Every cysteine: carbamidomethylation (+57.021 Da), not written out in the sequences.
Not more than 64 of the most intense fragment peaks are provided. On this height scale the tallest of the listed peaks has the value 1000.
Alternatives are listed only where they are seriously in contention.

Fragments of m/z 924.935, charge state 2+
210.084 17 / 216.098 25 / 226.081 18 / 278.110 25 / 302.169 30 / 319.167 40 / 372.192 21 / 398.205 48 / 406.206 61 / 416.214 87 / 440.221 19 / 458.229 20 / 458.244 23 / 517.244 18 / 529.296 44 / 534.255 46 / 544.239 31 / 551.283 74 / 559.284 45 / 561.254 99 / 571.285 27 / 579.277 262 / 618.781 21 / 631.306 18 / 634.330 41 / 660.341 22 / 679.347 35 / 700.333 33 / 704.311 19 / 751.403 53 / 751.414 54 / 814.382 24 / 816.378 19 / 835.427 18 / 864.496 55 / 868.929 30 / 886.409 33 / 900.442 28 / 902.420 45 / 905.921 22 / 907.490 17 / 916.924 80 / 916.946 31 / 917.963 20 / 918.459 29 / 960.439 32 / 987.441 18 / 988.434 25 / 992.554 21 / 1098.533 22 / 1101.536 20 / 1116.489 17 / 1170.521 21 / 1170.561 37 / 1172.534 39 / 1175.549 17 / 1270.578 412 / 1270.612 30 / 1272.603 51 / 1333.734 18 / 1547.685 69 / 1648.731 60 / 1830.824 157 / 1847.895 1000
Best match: SLTNYPGTNSNFFSSGR [confident]
Explained intensity: 31%
From protein: Endonuclease/exonuclease/phosphatase (Fjoh_0074, A5FNW0)
Residues: 859-875
Taxon: Flavobacterium johnsoniae
Observed mass: 1847.855 Da
Residues the ladder does not order: S1-L2, P6-S10, S15-R17
Peak labels:
319.167: y3
406.206: y4
700.333: y6
814.382: y7
1270.578: y12
1547.685: y14
1648.731: y15
302.169: b3
416.214: b4
579.277: b5
398.205: b4-H2O
816.378: b8-H2O
551.283: a5

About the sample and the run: Sample organism: Flavobacterium johnsoniae. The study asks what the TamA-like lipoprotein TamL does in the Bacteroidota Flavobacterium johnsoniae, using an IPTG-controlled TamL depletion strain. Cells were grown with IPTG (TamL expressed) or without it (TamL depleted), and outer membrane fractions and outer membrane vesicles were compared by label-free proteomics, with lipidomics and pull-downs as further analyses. Digestion of the proteins employed trypsin. Measurements were performed with timsTOF Pro as the instrument.